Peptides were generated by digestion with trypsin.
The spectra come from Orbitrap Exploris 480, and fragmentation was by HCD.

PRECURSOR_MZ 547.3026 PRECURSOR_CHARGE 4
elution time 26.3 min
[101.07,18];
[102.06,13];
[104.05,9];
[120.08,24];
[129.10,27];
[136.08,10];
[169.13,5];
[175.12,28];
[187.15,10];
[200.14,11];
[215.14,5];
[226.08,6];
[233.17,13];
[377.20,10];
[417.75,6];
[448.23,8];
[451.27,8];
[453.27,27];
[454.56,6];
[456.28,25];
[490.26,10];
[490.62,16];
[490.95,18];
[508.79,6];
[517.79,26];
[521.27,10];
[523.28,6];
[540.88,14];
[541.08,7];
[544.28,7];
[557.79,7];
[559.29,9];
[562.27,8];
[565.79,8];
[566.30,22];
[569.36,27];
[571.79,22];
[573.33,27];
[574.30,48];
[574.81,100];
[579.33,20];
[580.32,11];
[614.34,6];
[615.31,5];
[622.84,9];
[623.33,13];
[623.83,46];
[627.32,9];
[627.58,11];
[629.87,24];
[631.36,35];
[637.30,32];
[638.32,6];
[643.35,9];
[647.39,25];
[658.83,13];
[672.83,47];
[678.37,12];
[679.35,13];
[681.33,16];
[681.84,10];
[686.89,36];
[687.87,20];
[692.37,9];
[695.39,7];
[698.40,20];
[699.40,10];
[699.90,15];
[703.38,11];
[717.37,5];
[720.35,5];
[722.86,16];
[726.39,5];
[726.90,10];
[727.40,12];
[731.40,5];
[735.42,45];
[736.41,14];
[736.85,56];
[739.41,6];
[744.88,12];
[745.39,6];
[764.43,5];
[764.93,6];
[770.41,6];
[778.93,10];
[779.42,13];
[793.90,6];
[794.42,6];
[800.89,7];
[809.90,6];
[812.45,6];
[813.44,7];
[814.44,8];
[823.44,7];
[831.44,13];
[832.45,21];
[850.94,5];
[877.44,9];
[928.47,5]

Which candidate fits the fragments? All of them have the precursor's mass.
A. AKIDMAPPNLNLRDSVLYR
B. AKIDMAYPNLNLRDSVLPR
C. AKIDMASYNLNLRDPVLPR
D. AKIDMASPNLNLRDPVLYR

Final answer: D, AKIDMASPNLNLRDPVLYR.

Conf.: confident
Annotated peaks:
ion	m/z
imm M	104.05
imm Y	136.08
y1	175.12
b2	200.14
y3	451.27
y12 3+	490.62
y12 3+ isotope	490.95
b10 2+	521.27
b5	559.29
y9 2+	573.33
y10 2+	629.87
y5	647.39
y11-NH3 2+	678.37
y11 2+	686.89
b7	717.37
y12-NH3 2+	726.90
y12-NH3 2+ isotope	727.40
y12 2+	735.42
y6-NH3	745.39
b14 2+	770.41
y13 2+	778.93
y14 2+	814.44
b9	928.47
Further peaks fit a co-eluting peptide: RWLLENQVNRPAFNAMAR (4+, m/z 547.29): y3 377.20, b3 456.28, b4 569.36, b5 698.40, b6 812.45, y8 877.44